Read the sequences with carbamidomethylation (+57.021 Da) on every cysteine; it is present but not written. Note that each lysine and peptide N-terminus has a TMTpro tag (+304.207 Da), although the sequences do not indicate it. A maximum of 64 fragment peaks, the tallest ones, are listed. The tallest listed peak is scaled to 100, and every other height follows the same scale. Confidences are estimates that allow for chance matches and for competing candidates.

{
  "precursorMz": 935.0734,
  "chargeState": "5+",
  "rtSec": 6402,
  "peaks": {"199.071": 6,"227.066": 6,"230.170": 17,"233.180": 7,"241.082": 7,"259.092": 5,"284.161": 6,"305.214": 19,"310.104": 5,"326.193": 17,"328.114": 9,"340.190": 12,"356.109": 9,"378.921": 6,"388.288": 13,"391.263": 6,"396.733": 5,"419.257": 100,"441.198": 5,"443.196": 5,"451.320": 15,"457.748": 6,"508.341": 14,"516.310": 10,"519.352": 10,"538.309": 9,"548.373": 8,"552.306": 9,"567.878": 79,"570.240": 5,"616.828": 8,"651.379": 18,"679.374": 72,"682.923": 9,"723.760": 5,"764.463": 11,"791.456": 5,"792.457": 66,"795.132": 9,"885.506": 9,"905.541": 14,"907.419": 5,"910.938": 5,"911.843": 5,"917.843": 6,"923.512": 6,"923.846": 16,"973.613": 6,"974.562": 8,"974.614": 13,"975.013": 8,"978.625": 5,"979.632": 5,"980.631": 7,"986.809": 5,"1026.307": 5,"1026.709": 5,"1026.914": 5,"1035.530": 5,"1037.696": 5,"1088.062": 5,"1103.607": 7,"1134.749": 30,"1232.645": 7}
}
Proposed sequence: NPYLLS[Phospho]EEEDDDVDGDVNVEKNETEPPKGK - very high, 99%
Formula: C174[13C]28H321N40[15N]8O74P
Calculated monoisotopic mass: 4670.3270 Da
Intensity explained: 66%
Bonds covered: 12 of 29
From protein: Ribosome quality control complex subunit NEMF (NEMF, O60524)
Protein positions: 412-441
Precursor neutral mass: 4670.331 Da
Residues the ladder does not order: S6-V13, D14-V19, E20-E23, T24-E25, P27-K28
Peak annotations:
451.32,y1
508.34,y2
1037.70,y4
519.35,y4++
1134.75,y5
567.88,y5++
378.92,y5+++
682.92,y7++
723.76,y11+++
923.51,y17+++
419.26,b1
516.31,b2
679.37,b3
792.46,b4
905.54,b5
974.56,b6-H3PO4
1103.61,b7-H3PO4
1232.65,b8-H3PO4
391.26,a1
651.38,a3
764.46,a4
241.08,internal EE-H2O
259.09,internal EE
305.21,cleaved tag
923.85,y17+++ 13C

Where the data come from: Taxon: Homo sapiens. Sample conditions: material: cortical organoids. Enzyme used for proteolysis: trypsin. Fragment spectra were generated by HCD and measured on Orbitrap Fusion Lumos.